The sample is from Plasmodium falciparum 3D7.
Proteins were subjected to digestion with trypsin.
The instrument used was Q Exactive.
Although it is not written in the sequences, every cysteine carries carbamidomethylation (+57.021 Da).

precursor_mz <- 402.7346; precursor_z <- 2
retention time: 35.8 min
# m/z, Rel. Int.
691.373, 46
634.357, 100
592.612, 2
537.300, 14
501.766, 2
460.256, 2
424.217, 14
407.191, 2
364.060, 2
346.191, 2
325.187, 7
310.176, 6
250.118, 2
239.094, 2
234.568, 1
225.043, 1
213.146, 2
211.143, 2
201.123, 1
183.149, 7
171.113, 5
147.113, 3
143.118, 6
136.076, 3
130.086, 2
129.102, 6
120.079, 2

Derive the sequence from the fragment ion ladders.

Precursor neutral mass is 803.455 Da (m/z 402.7346, charge state 2+).

Take water plus a proton (19.018) as the start and read the y series from the C-terminus:
y1 147.113: +128.095 = K
y2 310.176: +163.063 = Y
y3 424.217: +114.041 = N
y4 537.300: +113.083 = L/I
y5 634.357: +97.057 = P
y6 691.373: +57.016 = G
End of the y ladder to MH+: 113.09 = L/I

Peptide match LGPLNYK; calc. mass 803.454 Da. Note that the steps do not separate L from I.

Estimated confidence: 99%
Fragment matches:
| m/z | ion |
|---|---|
| 129.102 | y1-H2O |
| 130.086 | y1-NH3 |
| 136.076 | imm Y |
| 143.118 | a2 |
| 147.113 | y1 |
| 171.113 | b2 |
| 183.149 | int(PL-CO) |
| 211.143 | int(PL) |
| 310.176 | y2 |
| 325.187 | int(PLN) |
| 346.191 | y6++ |
| 407.191 | y3-NH3 |
| 424.217 | y3 |
| 537.300 | y4 |
| 634.357 | y5 |
| 691.373 | y6 |